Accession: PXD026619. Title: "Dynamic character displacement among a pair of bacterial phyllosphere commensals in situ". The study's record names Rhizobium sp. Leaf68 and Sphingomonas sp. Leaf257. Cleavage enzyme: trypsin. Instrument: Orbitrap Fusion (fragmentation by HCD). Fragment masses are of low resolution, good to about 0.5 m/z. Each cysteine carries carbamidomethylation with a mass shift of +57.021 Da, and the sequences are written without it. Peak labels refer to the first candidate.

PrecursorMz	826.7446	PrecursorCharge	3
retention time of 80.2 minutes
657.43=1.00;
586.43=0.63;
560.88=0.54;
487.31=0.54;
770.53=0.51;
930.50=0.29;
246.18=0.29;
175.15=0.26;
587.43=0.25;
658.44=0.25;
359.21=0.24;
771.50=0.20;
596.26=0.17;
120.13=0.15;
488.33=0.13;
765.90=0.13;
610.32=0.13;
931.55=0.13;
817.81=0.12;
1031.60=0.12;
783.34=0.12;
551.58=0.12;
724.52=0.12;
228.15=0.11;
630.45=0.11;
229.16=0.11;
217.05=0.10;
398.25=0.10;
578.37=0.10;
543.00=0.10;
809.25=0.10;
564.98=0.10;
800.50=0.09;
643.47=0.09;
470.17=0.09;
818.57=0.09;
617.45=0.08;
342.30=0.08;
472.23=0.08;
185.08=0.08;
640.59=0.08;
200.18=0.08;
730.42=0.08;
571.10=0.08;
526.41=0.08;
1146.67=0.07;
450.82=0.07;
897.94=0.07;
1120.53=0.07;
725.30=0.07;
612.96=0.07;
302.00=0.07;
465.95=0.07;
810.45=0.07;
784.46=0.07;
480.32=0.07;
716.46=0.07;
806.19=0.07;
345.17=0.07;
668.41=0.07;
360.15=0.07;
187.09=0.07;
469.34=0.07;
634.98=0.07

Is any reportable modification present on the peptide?
Yes. The peptide carries the following: oxidation on M6.

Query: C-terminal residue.
Arginine, R.

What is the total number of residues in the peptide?
Number of residues: 22.

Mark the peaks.
175.15: y1 +R | 246.18: y2 +A | 359.21: y3 +L | 487.31: y4 +Q | 586.43: y5 +V | 657.43: y6 +A | 770.53: y7 +L | 930.50: y8 +C | 465.95: y8++ | 1031.60: y9 +T | 1146.67: y10 +D | 630.45: y11++ +L | 398.25: b3 +FLH | 526.41: b4 +Q | 730.42: b6 +GM(ox) | 1120.53: b10 | 560.88: b10++ | 610.32: b11++ +V | 724.52: b13++ +LD | 228.15: y2-H2O | 342.30: y3-NH3 | 469.34: y4-H2O | 765.90: b14-H2O++ | 120.13: Imm-F | 360.15: y3 iso1 | 488.33: y4 iso1 | 587.43: y5 iso1 | 658.44: y6 iso1 | 771.50: y7 iso1 | 931.55: y8 iso1

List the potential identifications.
FLHQGM(ox)TSSDVLDTCLAVQLAR, 99%